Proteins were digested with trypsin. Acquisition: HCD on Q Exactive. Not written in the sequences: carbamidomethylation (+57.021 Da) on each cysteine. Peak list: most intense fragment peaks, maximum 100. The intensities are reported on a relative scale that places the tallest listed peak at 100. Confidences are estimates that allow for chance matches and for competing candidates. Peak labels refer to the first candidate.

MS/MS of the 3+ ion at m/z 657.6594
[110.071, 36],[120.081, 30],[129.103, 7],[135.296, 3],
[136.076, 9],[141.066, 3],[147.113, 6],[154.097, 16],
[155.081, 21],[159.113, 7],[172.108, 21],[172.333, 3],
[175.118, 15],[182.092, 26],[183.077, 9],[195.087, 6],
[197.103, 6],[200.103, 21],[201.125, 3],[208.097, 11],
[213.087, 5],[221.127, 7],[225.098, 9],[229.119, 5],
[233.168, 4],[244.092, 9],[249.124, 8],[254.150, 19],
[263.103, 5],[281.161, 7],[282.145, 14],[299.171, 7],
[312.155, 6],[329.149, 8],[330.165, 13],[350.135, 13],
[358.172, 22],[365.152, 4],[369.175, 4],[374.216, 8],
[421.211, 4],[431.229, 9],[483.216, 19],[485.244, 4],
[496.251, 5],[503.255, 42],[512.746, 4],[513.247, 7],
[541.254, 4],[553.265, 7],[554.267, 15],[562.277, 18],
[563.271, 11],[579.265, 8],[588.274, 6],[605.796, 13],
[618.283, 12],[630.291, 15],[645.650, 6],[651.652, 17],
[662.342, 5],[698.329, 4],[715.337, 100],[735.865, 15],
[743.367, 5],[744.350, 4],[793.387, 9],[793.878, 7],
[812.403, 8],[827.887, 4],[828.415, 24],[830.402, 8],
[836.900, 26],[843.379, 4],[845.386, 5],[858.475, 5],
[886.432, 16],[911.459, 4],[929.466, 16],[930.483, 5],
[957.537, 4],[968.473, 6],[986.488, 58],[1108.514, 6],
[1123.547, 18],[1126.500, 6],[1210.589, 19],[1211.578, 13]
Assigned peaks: 175.12 y1 +R | 374.22 y3 +QA | 503.26 y4 +E | 618.28 y5 +D | 715.34 y6 +P | 358.17 y6(2+) | 828.42 y7 +L | 929.47 y8 +T | 986.49 y9 +G | 1123.55 y10 +H | 562.28 y10(2+) | 1210.59 y11 +S | 605.80 y11(2+) | 662.34 y12(2+) +I | 735.87 y13(2+) +F | 793.39 y14(2+) +D | 836.90 y15(2+) +S | 886.43 y16(2+) +V | 200.10 b2 +QA | 299.17 b3 +V | 485.24 y4-H2O | 911.46 y8-H2O | 968.47 y9-H2O | 827.89 y15-H2O(2+) | 182.09 b2-H2O | 183.08 b2-NH3 | 281.16 b3-H2O | 282.15 b3-NH3 | 369.18 b4-NH3 | 483.22 b5-H2O | 630.29 b6-H2O | 743.37 b7-H2O | 744.35 b7-NH3 | 830.40 b8-H2O | 512.75 b10-H2O(2+) | 563.27 b11-H2O(2+) | 172.11 a2 | 651.65 p-H2O(3+) | 195.09 internal HG | 197.10 internal SH-CO | 201.13 internal IS | 213.09 internal PD | 225.10 internal SH | 263.10 internal DF | 350.14 internal SDF | 110.07 immonium H | 120.08 immonium F
Match: QAVSDFISHGTLPDEQAR - 99%
Mods: none
Molecular formula: C84H131N25O30
Mass error: +3.5 ppm
Explained intensity: 71%
Cleavages seen: 15 of 17
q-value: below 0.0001
Order not shown by the fragments: Q1-A2, Q16-A17